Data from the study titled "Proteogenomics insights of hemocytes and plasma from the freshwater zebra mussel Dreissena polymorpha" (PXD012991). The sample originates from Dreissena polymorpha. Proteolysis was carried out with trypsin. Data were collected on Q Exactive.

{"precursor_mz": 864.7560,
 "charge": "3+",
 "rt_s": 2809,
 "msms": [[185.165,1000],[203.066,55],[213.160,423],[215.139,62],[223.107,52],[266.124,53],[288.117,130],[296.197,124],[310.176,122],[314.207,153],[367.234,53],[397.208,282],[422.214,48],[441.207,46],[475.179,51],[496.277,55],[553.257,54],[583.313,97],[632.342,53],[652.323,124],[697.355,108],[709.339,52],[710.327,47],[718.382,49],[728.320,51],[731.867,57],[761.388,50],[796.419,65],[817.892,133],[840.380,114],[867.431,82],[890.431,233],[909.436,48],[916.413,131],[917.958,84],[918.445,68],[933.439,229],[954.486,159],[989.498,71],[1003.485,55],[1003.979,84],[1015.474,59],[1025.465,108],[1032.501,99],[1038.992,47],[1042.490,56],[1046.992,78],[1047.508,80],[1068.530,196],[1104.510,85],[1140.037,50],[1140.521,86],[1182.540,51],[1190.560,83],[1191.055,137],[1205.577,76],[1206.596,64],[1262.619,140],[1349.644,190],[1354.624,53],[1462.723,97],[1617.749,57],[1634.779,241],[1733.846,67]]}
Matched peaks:
310.176 → y2
397.208 → y3
496.277 → y4
583.313 → y5
697.355 → y6
796.419 → y7
954.486 → y9
1068.530 → y10
1205.577 → y11
1262.619 → y12
1349.644 → y13
1462.723 → y14
731.867 → y14++
1634.779 → y16
817.892 → y16++
1733.846 → y17
867.431 → y17++
917.958 → y18++
1003.485 → y20++
1046.992 → y21++
1104.510 → y22++
1140.037 → y23++
1190.560 → y24++
213.160 → b2
314.207 → b3
1617.749 → y16-NH3
909.436 → y18-NH3++
296.197 → b3-H2O
367.234 → b4-H2O
185.165 → a2
203.066 → internal-DS
215.139 → internal-IT
288.117 → internal-TAD
1003.979 → y20++ M+1
1191.055 → y24++ M+1
Possible sequences:
1. VITADSGNTVGDLSGHNGTVNSVSYK [firm, 99%]
PTMs: none
Bonds covered: 20 of 25
Neutral mass: 2591.246 Da
Stretches of unproven order: V1-I2, G7-N8, G11-D12, G18-T19, Y25-K26